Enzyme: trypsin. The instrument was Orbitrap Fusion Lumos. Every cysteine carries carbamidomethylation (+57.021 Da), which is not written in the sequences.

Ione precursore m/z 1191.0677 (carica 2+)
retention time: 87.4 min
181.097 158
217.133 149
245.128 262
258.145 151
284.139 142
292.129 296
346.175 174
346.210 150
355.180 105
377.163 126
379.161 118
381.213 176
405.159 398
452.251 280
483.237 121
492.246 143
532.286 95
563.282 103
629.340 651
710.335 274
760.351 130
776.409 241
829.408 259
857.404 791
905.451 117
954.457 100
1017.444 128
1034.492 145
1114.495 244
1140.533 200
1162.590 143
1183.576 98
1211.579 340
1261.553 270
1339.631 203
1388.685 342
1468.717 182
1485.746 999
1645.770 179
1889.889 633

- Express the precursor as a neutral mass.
  2380.121 Da, found by subtracting 1.00728 from the m/z and multiplying the difference by 2.

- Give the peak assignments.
  217.133: int(PF-CO), 245.128: int(PF), 258.145: y2-NH3, 284.139: int(PW), 292.129: int(YQ), 346.175: b3-H2O, 346.210: y3, 379.161: int(SYQ), 405.159: int(PFC), 452.251: int(PPEK), 483.237: int(PWAQ), 492.246: b4, 532.286: y4, 629.340: y5, 710.335: int(PPEKEE), 760.351: int(PEKEEF), 776.409: y6, 905.451: y7, 1034.492: y8, 1162.590: y9, 1388.685: y11, 1468.717: y12-NH3, 1485.746: y12, 1645.770: y13, 1889.889: y15

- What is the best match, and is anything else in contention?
  LSYQPFCPPEKEEFPWAQK
Estimated probability: 99%

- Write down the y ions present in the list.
  y3, y4, y5, y6, y7, y8, y9, y11, y12, y13 and y15.

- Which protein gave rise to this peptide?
  Protein FAM154B (g.17427, A0A1B6FNK7, Cuerna arida), residues 205 to 223.